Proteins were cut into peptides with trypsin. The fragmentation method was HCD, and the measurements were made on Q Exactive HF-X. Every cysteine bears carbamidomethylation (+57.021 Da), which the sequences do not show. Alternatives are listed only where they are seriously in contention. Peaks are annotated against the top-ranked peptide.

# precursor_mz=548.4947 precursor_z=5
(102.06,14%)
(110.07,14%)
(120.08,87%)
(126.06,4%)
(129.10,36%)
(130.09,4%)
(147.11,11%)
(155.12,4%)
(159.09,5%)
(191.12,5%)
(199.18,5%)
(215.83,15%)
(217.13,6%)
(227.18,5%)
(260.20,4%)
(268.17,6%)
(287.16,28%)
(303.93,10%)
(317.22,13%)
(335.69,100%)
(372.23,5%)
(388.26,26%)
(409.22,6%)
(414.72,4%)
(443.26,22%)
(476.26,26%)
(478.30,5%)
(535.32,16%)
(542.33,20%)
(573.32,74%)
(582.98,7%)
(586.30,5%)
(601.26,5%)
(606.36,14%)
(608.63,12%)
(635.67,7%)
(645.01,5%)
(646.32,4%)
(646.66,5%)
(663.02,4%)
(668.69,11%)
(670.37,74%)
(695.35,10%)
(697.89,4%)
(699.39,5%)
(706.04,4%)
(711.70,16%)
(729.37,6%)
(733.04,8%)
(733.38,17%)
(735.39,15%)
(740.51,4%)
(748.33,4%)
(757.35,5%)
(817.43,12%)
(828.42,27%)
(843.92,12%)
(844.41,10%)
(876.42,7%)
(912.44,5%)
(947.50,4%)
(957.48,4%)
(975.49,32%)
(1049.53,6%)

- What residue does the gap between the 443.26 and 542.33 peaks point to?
  Observed 99.07, residue mass 99.07, matched to valine (V).

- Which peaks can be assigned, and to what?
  [(147.11, "y1"), (260.20, "y2"), (317.22, "y3"), (388.26, "y4"), (535.32, "y5"), (268.17, "y5(2+)"), (606.36, "y6"), (1049.53, "y10"), (843.92, "y17(2+)"), (912.44, "y18(2+)"), (608.63, "y18(3+)"), (646.32, "y19(3+)"), (695.35, "y20(3+)"), (733.04, "y21(3+)"), (372.23, "b4"), (443.26, "b5"), (542.33, "b6"), (697.89, "b14(2+)"), (582.98, "b18(3+)"), (645.01, "b19(3+)"), (668.69, "b20(3+)"), (711.70, "b21(3+)"), (735.39, "b22(3+)"), (129.10, "y1-18"), (130.09, "y1-17"), (975.49, "y9-17"), (102.06, "immonium E"), (110.07, "immonium H"), (120.08, "immonium F"), (159.09, "immonium W"), (646.66, "y19(3+) 13C"), (733.38, "y21(3+) 13C")]

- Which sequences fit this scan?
  KATAAVIFLHGLGDTGHGWAEAFAGIK
Est. probability: 0.99
Competing matches: none in contention
Likely interfering peptide: VKWGDIEFPPPFGR, 3+, precursor 548.96. Ions: y4 476.26, y5 573.32, b5 586.30, y6 670.37, b6 699.39, y7 817.43, b7 828.42